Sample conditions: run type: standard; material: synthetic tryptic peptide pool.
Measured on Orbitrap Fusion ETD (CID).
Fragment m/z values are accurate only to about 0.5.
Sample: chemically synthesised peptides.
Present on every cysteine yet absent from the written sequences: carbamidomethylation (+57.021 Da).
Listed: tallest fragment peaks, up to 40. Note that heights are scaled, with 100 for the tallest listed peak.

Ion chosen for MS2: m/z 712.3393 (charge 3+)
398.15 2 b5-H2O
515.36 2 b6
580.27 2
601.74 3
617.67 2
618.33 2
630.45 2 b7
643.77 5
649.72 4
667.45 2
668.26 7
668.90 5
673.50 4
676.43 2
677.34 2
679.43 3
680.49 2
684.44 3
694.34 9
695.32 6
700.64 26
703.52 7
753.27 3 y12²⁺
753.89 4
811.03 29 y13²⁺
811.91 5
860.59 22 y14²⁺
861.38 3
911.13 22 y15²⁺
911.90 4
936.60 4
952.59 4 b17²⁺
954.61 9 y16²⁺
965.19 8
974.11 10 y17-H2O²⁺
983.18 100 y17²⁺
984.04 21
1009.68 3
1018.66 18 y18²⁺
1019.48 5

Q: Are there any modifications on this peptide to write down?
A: Negative.

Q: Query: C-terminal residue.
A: It is arginine (R).

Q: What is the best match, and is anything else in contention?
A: VAGSTVDAVTWQHCYIDGR, 99%

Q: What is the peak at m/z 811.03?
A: The annotation at m/z 811.03 is y13²⁺, which stands for the last 13 residues (DAVTWQHCYIDGR), charge 2+.

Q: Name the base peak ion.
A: The ion at m/z 983.18 is y17²⁺, corresponding to the last 17 residues (GSTVDAVTWQHCYIDGR), charge 2+.